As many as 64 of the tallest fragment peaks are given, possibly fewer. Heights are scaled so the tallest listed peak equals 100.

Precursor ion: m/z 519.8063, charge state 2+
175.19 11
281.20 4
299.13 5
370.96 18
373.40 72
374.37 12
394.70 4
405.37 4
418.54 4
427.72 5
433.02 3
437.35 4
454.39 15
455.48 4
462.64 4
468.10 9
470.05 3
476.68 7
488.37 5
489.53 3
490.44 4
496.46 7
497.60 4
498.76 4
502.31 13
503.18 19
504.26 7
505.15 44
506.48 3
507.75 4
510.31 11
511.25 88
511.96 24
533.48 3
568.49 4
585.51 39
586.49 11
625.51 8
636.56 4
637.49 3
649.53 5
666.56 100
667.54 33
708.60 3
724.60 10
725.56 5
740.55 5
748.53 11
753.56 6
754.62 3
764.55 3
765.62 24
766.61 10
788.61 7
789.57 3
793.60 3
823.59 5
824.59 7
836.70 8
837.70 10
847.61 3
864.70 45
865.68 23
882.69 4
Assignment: SPIRPDVVR 99%
Molecular formula: C45H79N15O13 | Monoisotopic mass: 1037.5982 Da | Mass error: -0.1 ppm | Share of listed intensity explained: 65% | Bonds covered: 5 of 8
Peak annotations:
175.19 → y1+
373.40 → y3+
488.37 → y4+
585.51 → y5+
454.39 → b4+
666.56 → b6+
765.62 → b7+
864.70 → b8+
568.49 → y5-NH3+
724.60 → y6-NH3+
837.70 → y7-NH3+
437.35 → b4-NH3+
533.48 → b5-H2O+
649.53 → b6-NH3+
748.53 → b7-NH3+
847.61 → b8-NH3+
511.25 → parent-H2O++
374.37 → y3+ M+1
455.48 → b4+ M+1
586.49 → y5+ M+1
667.54 → b6+ M+1
725.56 → y6-NH3+ M+1
766.61 → b7+ M+1
865.68 → b8+ M+1

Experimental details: Organism of origin: Selaginella moellendorffii. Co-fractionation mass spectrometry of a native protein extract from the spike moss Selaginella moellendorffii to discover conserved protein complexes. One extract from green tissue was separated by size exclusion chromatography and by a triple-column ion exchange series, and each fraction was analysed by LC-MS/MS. Sample details: run type: fraction series; material: green tissue; extract: native protein extract, size exclusion chromatography; fraction: SEC fraction 05. Digestion of the proteins employed trypsin. For these measurements the instrument was Orbitrap Fusion Lumos. Expect fragment mass errors of up to 0.5 m/z.